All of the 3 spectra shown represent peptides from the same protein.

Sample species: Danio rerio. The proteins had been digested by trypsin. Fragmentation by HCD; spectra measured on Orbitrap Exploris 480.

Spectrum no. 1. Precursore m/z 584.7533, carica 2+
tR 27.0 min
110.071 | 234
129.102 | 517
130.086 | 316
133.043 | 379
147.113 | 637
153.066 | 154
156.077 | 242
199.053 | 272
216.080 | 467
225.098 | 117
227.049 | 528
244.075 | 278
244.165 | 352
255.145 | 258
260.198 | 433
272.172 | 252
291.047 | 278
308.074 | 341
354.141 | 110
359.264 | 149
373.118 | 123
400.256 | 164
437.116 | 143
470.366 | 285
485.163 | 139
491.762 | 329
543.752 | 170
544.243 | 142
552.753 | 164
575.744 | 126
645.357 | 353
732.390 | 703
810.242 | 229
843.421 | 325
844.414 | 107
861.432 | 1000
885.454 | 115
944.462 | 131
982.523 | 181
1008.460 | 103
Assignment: C[Carbamidomethyl]M[Oxidation]ESGNDVLK
Est. probability: 0.99
Other contenders: none in contention
Assigned peaks: 147.113 [y_1]; 260.198 [y_2]; 359.264 [y_3]; 645.357 [y_6]; 732.390 [y_7]; 861.432 [y_8]; 1008.460 [y_9]; 308.074 [b_2]; 437.116 [b_3]; 810.242 [b_7]; 129.102 [y_1-18]; 130.086 [y_1-17]; 843.421 [y_8-18]; 244.075 [b_2-64]; 373.118 [b_3-64]; 133.043 [a_1]; 552.753 [precursor-64(2+)]; 575.744 [precursor-18(2+)]

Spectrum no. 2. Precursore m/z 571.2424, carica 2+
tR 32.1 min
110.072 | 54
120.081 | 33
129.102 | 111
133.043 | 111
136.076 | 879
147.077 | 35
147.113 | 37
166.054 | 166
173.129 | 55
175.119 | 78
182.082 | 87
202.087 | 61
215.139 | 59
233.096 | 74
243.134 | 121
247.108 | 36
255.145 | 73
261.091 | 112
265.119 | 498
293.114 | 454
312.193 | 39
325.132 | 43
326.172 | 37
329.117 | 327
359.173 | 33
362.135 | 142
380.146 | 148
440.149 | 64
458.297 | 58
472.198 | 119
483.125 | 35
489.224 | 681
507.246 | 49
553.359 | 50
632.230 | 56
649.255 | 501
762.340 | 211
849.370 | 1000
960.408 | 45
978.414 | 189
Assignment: YESLC[Carbamidomethyl]PGC[Carbamidomethyl]R
Est. probability: 0.99
Other contenders: none in contention
Assigned peaks: 175.119 [y_1]; 489.224 [y_4]; 649.255 [y_5]; 325.132 [y_5(2+)]; 762.340 [y_6]; 849.370 [y_7]; 978.414 [y_8]; 293.114 [b_2]; 380.146 [b_3]; 472.198 [y_4-17]; 632.230 [y_5-17]; 960.408 [y_8-18]; 362.135 [b_3-18]; 265.119 [a_2]; 133.043 [imm. C(cam)]; 136.076 [imm. Y]

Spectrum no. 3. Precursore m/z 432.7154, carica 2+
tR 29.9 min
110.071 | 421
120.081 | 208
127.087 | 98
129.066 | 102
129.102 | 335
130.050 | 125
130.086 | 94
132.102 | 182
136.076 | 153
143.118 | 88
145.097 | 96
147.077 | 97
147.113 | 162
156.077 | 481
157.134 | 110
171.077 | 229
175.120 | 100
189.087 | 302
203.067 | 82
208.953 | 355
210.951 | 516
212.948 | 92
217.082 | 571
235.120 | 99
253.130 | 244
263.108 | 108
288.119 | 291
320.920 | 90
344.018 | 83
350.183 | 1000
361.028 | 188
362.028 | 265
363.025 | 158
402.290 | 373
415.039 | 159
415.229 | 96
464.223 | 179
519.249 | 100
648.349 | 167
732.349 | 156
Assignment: TDALNPPH
Est. probability: 0.99
Other contenders: none in contention
Assigned peaks: 156.077 [y_1]; 253.130 [y_2]; 350.183 [y_3]; 464.223 [y_4]; 648.349 [y_6]; 217.082 [b_2]; 288.119 [b_3]; 235.120 [y_2-18]; 189.087 [a_2]; 110.071 [imm. H]

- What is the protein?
  Gamma-interferon-inducible lysosomal thiol reductase (ifi30, Q5XJN2).

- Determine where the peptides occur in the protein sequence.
  YESLCPGCR (68-76), CMESGNDVLK (147-156), TDALNPPH (194-201).

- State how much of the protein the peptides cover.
  Out of 255 residues, 27; that is 11%.